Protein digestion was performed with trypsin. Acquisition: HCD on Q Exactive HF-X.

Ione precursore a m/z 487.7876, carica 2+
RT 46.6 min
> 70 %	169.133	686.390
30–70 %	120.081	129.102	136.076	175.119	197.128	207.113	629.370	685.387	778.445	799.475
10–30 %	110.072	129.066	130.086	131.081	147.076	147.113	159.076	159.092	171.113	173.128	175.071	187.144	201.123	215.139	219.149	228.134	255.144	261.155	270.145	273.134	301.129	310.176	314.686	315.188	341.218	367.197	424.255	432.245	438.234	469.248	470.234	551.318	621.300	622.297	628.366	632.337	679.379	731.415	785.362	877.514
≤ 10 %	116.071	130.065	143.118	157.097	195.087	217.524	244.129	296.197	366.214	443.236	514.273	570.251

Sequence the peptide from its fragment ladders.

Taking the precursor at m/z 487.7876 with its charge of 2+, we get a neutral mass of 973.561 Da.

Stepping through the y ions from the C-terminus, beginning from water plus a proton (19.018):
y1 147.113: +128.095 = K
y2 310.176: +163.063 = Y
y3 438.234: +128.058 = Q
y4 551.318: +113.084 = L/I
y5 679.379: +128.061 = Q
y6 778.445: +99.066 = V
y7 877.514: +99.069 = V
The gap from the last y ion to the whole peptide (MH+) is 97.05, which corresponds to P

Reading the b ions from the N-terminus, with a proton (1.007) as the start:
b2 197.128: +196.121 = possibly P + V
b3 296.197: +99.069 = V
b4 424.255: +128.058 = Q

Peptide: PVVQIQYK | calculated mass: 973.560 Da. Caveat: nothing in these steps tells L from I.

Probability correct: 0.99
Assigned peaks:
  129.102 y(1)-H2O
  130.086 y(1)-NH3
  136.076 immonium Y
  147.113 y(1)
  169.133 a(2)
  197.128 b(2)
  296.197 b(3)
  310.176 y(2)
  341.218 internal VQI
  424.255 b(4)
  438.234 y(3)
  551.318 y(4)
  679.379 y(5)
  778.445 y(6)
  877.514 y(7)